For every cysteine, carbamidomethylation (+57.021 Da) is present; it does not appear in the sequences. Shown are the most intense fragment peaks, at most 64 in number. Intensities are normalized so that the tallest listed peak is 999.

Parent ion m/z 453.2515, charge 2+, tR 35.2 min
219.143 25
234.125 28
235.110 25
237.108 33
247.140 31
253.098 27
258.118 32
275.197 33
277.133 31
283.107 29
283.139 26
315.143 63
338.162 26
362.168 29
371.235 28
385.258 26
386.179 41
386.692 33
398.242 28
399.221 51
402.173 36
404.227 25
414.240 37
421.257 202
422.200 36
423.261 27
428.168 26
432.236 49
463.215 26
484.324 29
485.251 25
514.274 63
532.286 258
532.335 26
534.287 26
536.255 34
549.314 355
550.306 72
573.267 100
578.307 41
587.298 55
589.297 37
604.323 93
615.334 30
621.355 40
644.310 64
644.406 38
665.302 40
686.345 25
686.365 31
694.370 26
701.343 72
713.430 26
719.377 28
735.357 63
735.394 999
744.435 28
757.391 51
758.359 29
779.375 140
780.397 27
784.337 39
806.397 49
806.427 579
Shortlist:
#1 VAWQFVR	98%
Modifications: none
Formula: C44H64N12O9
Calculated monoisotopic mass: 904.4919 Da
Precursor mass error: -3.8 ppm
Intensity explained: 53%
Backbone bonds with an ion: 4 of 6
Fragment assignments:
421.26	y3
549.31	y4
735.39	y5
806.43	y6
485.25	b4
404.23	y3-17
532.29	y4-17
315.14	internal WQ

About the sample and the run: Organism: Caulobacter vibrioides NA1000. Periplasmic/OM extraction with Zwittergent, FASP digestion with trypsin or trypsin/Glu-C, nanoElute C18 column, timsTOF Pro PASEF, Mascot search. Recorded for this sample: strain: NA1000; medium: PYE. Proteins were subjected to digestion with trypsin. Data were collected on timsTOF Pro.